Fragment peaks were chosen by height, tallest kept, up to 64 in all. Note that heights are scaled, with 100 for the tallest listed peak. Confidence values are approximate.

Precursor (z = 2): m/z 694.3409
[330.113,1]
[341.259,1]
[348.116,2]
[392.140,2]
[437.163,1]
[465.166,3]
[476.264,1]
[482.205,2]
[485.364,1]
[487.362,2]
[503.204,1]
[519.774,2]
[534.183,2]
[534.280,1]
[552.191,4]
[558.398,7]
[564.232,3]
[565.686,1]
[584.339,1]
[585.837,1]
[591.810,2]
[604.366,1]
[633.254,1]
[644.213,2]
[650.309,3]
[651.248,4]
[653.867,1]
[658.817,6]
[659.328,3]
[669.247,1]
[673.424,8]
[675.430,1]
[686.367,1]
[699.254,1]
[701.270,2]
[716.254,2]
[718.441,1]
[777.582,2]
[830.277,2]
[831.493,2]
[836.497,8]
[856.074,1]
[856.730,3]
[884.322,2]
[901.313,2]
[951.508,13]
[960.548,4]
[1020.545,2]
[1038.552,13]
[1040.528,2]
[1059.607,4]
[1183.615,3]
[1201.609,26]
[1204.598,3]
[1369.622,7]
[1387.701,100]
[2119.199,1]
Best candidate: ADYSDYN(deam)AVIKK
Confidence: 0.99
Molecular formula: C62H94N14O22
Monoisotopic mass: 1386.6667 Da
Precursor mass error: +0.4 ppm
Share of listed intensity explained: 37%
Backbone bonds with an ion: 8 of 11
Order taken from the database: V9-K12
Fragment annotation: b4 at 437.163, y8^2 at 476.264, y4 at 487.362, y9^2 at 519.774, b5-H2O at 534.183, b5 at 552.191, y5 at 558.398, y11-NH3^2 at 650.309, y11^2 at 658.817, y6 at 673.424, b7 at 830.277, y7 at 836.497, b8 at 901.313, y8 at 951.508, y9-H2O at 1020.545, y9 at 1038.552, y10-H2O at 1183.615, y10 at 1201.609

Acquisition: Species: Flavobacterium johnsoniae. Peptides were produced with trypsin as the protease. The mass spectrometer was timsTOF Pro.